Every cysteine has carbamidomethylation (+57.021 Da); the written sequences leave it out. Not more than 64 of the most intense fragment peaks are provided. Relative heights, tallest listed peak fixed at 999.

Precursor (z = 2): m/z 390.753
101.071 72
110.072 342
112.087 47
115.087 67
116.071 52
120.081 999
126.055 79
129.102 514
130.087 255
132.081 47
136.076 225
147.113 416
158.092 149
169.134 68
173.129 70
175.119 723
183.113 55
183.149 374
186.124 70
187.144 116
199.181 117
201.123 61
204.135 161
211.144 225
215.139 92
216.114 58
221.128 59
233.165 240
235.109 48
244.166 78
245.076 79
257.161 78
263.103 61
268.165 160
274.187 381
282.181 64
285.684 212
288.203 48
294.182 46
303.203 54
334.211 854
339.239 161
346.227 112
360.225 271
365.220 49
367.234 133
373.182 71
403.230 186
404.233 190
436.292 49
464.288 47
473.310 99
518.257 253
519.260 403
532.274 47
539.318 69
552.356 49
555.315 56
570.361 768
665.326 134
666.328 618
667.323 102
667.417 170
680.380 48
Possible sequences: {"IPPIGVGK": "99%"}
Modified residues: none | Backbone bonds with an ion: 7 of 7 | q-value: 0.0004 | Source protein: Phosphatidylinositol transfer protein PDR16 (PDR16, P53860) | Position in protein: 216-223 | Taxon: Saccharomyces cerevisiae | Neutral mass: 779.491 Da | Order not fixed by the main ion series: none
Identified fragments:
* 334.211 = y7²⁺
* 570.361 = y6
* 129.102 = y1-H2O
* 147.113 = y1
* 183.149 = a2
* 360.225 = y4
* 130.087 = y1-NH3
* 211.144 = b2
* 285.684 = y6²⁺
* 667.417 = y7
* 204.135 = y2
* 268.165 = int(PIG)
* 367.234 = int(PIGV)
* 473.310 = y5
* 186.124 = y2-H2O
* 303.203 = y3
* 365.220 = int(PPIG)
* 464.288 = int(PPIGV)

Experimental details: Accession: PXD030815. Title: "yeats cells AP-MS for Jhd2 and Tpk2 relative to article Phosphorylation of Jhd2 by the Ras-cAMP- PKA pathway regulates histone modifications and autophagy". Sample from Saccharomyces cerevisiae. Experimental condition: material: affinity-purified protein complexes from cell lysate; medium: YPD rich medium; time: grown to OD600 1.0; extract: anti-FLAG or IgG bead affinity purification, on-bead trypsin digest. Digestion of the proteins employed trypsin. Spectra were acquired by HCD fragmentation; the instrument was Q Exactive HF.